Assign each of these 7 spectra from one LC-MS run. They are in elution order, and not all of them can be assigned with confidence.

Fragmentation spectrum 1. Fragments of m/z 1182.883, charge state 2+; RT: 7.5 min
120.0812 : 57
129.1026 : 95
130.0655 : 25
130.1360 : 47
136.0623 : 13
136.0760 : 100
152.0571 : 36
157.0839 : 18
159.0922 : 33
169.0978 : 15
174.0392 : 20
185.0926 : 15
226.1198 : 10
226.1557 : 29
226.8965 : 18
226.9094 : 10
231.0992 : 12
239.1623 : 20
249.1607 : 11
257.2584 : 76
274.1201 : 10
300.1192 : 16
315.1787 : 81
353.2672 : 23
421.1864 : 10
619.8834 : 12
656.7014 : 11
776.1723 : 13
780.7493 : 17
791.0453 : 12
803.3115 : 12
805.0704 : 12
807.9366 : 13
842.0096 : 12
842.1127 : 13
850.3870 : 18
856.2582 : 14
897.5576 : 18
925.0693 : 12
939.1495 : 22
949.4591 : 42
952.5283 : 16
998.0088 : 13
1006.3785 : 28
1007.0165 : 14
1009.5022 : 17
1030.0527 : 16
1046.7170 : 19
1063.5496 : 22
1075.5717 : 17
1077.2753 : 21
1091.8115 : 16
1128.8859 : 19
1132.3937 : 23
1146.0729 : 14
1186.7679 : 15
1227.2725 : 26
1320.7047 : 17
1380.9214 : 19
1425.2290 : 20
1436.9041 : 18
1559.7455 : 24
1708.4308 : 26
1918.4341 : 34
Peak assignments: -
Sequences that fit: no confident match

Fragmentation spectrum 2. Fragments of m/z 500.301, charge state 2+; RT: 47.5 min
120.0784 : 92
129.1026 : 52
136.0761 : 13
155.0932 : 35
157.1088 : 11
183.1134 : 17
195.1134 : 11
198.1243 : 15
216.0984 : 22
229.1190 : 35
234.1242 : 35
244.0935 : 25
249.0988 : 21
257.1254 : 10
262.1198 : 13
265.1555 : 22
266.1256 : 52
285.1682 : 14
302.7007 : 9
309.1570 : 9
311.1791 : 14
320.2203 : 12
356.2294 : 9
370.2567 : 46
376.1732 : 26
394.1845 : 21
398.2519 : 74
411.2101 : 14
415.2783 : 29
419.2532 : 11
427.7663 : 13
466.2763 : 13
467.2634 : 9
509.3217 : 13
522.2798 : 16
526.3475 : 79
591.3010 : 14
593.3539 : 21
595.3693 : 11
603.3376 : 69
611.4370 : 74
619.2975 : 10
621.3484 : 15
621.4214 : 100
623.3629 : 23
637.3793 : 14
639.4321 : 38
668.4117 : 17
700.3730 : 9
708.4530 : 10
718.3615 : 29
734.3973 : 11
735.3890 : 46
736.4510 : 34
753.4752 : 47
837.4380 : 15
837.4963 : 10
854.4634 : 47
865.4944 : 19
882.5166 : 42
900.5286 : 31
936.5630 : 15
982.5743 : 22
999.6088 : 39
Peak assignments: 229.1190 y2-H2O; 285.1682 b2; 320.2203 b5 2+; 356.2294 internal-KIN; 370.2567 a3; 398.2519 b3; 509.3217 b4-NH3; 526.3475 b4; 611.4370 a5; 621.4214 b5-H2O; 639.4321 b5; 736.4510 b6-NH3; 753.4752 b6; 865.4944 b7-NH3; 882.5166 b7
Sequences that fit:
#1 RQIKINEV (prob. 0.90)
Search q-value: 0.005

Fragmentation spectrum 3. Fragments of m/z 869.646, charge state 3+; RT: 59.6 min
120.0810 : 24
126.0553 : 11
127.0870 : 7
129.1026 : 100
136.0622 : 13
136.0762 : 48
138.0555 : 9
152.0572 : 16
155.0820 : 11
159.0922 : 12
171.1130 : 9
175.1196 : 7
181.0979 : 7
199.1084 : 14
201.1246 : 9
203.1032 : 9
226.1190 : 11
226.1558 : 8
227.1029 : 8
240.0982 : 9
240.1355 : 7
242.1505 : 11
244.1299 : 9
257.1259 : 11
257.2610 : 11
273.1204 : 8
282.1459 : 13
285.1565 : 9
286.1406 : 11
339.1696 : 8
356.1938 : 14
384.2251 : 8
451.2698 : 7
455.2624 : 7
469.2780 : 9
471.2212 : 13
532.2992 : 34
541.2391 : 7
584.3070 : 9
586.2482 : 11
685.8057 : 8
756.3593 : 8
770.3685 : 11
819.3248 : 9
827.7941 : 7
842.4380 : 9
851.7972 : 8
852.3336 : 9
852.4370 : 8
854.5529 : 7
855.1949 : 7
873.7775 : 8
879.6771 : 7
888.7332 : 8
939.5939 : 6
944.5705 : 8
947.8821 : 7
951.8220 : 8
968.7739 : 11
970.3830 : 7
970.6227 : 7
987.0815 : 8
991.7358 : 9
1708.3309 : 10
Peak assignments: -
Sequences that fit: no reliable match

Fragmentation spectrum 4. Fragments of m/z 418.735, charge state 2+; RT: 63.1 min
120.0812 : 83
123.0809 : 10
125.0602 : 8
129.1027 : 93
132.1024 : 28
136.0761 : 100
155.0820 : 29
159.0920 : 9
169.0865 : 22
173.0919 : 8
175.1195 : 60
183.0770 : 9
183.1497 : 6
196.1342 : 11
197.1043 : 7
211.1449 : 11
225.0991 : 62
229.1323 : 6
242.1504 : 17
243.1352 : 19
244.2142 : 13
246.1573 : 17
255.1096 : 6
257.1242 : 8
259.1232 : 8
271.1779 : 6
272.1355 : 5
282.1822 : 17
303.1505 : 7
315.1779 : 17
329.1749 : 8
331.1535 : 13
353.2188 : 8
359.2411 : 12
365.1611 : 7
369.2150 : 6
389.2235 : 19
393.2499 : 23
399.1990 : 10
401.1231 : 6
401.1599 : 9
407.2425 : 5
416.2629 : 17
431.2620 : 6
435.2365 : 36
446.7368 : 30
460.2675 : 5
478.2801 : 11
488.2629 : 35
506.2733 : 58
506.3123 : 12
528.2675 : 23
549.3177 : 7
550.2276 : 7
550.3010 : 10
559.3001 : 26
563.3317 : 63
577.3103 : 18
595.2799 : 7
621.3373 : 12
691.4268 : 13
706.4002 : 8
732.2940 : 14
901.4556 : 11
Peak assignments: 132.1024 y1; 197.1043 a2; 225.0991 b2; 242.1504 y2-H2O; 243.1352 y2-NH3; 282.1822 internal-PLA; 353.2188 internal-PLAA; 369.2150 internal-SPLA; 407.2425 a4; 435.2365 b4; 478.2801 a5; 488.2629 b5-H2O; 506.2733 b5; 549.3177 a6; 559.3001 b6-H2O; 577.3103 b6
Sequences that fit:
#1 HSPLAAQL (prob. 0.90)
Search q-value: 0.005

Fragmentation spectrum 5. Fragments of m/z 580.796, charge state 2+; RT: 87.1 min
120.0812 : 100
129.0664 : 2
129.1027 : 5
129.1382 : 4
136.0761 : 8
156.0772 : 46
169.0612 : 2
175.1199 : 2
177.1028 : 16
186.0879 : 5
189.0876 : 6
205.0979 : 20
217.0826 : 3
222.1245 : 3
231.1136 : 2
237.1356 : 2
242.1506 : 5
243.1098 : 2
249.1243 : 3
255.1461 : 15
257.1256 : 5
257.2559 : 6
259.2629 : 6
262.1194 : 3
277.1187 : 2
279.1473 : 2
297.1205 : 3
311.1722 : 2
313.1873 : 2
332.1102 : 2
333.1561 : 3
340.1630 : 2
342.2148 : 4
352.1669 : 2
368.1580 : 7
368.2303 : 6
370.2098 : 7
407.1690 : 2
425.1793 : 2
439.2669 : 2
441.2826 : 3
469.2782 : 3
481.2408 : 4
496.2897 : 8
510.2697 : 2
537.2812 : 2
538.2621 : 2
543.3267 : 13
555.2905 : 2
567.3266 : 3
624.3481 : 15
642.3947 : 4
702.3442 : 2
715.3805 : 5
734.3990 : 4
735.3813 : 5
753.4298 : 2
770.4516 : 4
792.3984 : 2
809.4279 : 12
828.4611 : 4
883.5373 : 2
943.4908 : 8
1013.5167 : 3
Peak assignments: 120.0812 imm(F); 129.0664 internal-GA; 156.0772 y1; 177.1028 a2; 186.0879 internal-GQ; 205.0979 b2; 237.1356 y2-H2O; 242.1506 internal-GAL; 243.1098 internal-GQG; 255.1461 y2; 257.1256 internal-QGA; 262.1194 internal-GFG; 313.1873 internal-AGAL; 333.1561 internal-FGQ; 352.1669 b3; 368.2303 y3; 439.2669 y4; 496.2897 y5; 567.3266 y6; 624.3481 y7; 735.3813 y8-NH3; 792.3984 y9-NH3; 809.4279 y9; 1013.5167 y11
Sequences that fit:
#1 FGFGQGAGALVH (prob. 0.99)
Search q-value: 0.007

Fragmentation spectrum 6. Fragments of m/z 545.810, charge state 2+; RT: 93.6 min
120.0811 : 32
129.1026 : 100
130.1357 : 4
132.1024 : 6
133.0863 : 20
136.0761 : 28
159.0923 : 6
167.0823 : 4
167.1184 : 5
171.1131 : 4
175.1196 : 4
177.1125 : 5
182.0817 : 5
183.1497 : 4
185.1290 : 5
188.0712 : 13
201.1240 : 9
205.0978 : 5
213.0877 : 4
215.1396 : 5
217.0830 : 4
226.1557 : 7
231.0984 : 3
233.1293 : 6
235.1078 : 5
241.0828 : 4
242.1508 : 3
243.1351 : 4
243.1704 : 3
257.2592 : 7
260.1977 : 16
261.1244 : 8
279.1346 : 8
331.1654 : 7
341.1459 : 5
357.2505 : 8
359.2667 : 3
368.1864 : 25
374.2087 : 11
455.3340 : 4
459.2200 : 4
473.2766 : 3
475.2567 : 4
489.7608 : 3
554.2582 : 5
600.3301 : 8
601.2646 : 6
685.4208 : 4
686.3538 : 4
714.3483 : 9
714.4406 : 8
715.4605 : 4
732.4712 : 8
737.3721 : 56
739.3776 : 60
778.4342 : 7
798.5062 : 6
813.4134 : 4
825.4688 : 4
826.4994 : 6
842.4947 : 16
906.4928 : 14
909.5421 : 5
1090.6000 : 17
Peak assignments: 132.1024 y1; 136.0761 imm(Y); 241.0828 b2-NH3; 243.1704 y2-NH3; 260.1977 y2; 331.1654 a3; 341.1459 b3-H2O; 359.2667 y3; 473.2766 y8-NH3 2+; 601.2646 b5-H2O; 714.3483 b6-H2O; 732.4712 y6; 813.4134 b7-H2O
Sequences that fit:
#1 QETPYLVKL (prob. 0.85)
#2 something else (prob. 0.15)
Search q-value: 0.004

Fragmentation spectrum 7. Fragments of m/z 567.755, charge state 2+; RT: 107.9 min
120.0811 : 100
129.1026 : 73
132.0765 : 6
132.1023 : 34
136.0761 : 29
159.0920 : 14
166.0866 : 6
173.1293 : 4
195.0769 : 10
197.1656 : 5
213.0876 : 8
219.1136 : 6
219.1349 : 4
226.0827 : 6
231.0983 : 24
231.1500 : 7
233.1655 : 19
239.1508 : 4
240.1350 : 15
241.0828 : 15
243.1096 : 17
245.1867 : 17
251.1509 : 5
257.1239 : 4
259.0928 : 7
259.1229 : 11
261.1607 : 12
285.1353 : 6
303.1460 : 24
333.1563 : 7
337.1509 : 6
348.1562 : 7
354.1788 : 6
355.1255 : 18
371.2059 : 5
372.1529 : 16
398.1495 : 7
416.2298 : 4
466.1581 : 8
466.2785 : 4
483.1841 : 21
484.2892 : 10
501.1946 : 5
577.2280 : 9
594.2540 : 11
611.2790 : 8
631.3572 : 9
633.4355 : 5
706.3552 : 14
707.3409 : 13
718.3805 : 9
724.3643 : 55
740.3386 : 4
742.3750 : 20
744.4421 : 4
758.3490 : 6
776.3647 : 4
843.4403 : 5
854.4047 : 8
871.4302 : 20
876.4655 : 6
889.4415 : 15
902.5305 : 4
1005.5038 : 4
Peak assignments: -
Sequences that fit: none found

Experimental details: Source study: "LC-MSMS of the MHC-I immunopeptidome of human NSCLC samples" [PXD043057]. Derived from Homo sapiens. The sample: material: lung tumor tissue; clinical group: non-small cell lung carcinoma; extract: MHC class I immunoprecipitation (W6/32), eluted peptides. Digestion enzyme: none used. MS/MS acquired on orbitrap.